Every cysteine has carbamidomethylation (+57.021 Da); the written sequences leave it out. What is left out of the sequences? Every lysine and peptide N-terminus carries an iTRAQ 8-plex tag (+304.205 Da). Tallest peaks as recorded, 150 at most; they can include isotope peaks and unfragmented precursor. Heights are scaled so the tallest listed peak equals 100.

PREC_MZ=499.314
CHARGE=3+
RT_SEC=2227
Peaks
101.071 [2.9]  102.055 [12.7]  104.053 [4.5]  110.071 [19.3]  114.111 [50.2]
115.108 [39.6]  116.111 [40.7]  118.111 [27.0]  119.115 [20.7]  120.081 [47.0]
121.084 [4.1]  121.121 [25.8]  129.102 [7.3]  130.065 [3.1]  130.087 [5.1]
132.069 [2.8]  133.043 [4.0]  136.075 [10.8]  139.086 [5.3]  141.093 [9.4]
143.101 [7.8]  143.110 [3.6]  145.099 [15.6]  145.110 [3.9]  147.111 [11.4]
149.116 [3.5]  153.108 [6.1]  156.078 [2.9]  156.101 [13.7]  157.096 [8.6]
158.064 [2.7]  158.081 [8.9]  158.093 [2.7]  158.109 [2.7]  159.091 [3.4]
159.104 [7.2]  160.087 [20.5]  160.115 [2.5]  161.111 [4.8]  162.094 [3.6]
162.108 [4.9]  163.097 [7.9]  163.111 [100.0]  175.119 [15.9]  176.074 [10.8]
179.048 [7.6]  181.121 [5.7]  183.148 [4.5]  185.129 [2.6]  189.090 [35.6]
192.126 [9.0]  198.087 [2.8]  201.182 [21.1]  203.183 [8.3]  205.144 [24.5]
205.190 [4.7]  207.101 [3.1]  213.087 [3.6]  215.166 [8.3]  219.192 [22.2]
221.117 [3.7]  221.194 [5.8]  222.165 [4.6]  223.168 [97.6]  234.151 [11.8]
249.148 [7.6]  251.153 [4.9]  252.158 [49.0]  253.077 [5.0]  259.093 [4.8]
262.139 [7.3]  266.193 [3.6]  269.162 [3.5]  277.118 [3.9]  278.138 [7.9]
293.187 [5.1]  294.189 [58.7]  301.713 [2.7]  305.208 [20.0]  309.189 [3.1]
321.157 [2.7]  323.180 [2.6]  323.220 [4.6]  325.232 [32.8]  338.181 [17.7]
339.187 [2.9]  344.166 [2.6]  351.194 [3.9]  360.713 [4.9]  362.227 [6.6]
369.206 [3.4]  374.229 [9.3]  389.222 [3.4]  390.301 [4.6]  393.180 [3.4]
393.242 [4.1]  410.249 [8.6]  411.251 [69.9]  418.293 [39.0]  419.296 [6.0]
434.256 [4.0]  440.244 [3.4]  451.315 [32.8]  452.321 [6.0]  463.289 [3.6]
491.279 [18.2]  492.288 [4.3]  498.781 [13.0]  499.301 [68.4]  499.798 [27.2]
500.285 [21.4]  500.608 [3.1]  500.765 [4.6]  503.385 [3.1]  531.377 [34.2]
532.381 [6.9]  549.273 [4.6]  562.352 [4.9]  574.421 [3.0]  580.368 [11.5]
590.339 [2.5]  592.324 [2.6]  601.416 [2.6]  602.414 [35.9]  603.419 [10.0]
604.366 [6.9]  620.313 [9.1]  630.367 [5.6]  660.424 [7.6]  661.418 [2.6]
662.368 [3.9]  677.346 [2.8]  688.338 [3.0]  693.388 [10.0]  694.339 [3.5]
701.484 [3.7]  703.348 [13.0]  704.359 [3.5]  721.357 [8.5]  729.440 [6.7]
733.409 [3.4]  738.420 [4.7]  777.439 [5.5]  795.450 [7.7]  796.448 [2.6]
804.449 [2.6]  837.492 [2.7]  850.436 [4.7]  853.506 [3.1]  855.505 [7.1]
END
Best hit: ILAVGGTEK, 0.99
Modifications: only the fixed ones
Molecular formula: C53[13C]14H118N16[15N]2O19
Calculated mass: 1494.9231 Da
Share of listed intensity explained: 25%
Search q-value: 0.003
Protein match: Acetyltransferase component of pyruvate dehydrogenase complex (C7M84_014357, A0A423STM9)
Protein positions: 456-464
Protein's organism: Penaeus vannamei
Precursor neutral mass: 1494.920 Da
Specificity: one end was not made by the enzyme
Order taken from the database: G6-E8
Peak identities: y1 = 451.315, y4 = 738.420, y5 = 795.450, b1 = 418.293, b2 = 531.377, b3 = 602.414, b4 = 701.484, y2-H2O = 562.352, y4-H2O++ = 360.713, y5-H2O = 777.439, y5-H2O++ = 389.222, a1 = 390.301, a2 = 503.385, a3 = 574.421, immonium E = 102.055, intact tag = 305.208, reporter ion = 114.111, reporter ion = 115.108, reporter ion = 116.111, reporter ion = 118.111, reporter ion = 119.115, reporter ion = 121.121, b1 isotope = 419.296, y1 isotope = 452.321, b2 isotope = 532.381, b3 isotope = 603.419, y5 isotope = 796.448

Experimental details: Organism(s): Penaeus vannamei. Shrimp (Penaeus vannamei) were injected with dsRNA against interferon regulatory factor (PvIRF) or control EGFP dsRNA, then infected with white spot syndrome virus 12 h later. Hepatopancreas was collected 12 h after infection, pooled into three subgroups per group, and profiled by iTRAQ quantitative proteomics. Sample conditions: material: hepatopancreas; treatment: white spot syndrome virus infection; time: 12 h post infection. Protease for the digest: trypsin. Note that the instrument was Q Exactive HF.